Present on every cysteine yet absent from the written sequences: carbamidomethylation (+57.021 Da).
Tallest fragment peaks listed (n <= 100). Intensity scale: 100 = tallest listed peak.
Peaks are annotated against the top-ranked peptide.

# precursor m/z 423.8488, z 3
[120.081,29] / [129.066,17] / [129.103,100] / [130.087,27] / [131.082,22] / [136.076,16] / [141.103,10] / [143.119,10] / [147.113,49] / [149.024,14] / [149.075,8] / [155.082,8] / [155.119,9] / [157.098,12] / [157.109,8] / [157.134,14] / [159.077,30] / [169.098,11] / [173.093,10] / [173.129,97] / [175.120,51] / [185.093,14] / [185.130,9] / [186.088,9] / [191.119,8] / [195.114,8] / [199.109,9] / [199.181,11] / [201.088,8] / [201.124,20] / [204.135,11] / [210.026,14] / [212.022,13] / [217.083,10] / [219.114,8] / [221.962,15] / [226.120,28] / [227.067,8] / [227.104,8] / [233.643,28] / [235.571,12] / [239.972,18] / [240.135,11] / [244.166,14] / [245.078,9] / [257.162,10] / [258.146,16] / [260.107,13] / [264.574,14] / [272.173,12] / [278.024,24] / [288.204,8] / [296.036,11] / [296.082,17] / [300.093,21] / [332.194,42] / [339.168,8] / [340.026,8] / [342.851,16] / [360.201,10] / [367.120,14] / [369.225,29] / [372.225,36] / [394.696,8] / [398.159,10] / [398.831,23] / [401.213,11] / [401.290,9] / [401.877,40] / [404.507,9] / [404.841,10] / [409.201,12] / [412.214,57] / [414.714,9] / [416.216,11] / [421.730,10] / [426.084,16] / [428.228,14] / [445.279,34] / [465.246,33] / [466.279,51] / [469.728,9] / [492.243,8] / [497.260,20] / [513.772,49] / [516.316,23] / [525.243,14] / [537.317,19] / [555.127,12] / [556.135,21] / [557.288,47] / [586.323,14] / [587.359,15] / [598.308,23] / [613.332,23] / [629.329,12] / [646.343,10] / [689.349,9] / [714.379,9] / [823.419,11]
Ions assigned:
- 129.103: y1-H2O
- 130.087: y1-NH3
- 147.113: y1
- 149.024: b2²⁺
- 257.162: y2-H2O
- 258.146: y2-NH3
- 332.194: y3
- 426.084: b3
- 445.279: y4
- 516.316: y5
- 555.127: b4
- 587.359: y6
Match: KDEEQAALGQK plus an iron(III) ion in place of three protons (+52.911 Da), site not determined
Probability correct: 0.40
Other possibilities: nothing close
Measured neutral mass: 1268.525 Da

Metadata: Organism: Homo sapiens. The sample: strain: A375 melanoma cell line; material: cells; extract: streptavidin enrichment of biotinylated proteins. Digestion protease: trypsin. The spectra come from Q Exactive, and fragmentation was by HCD.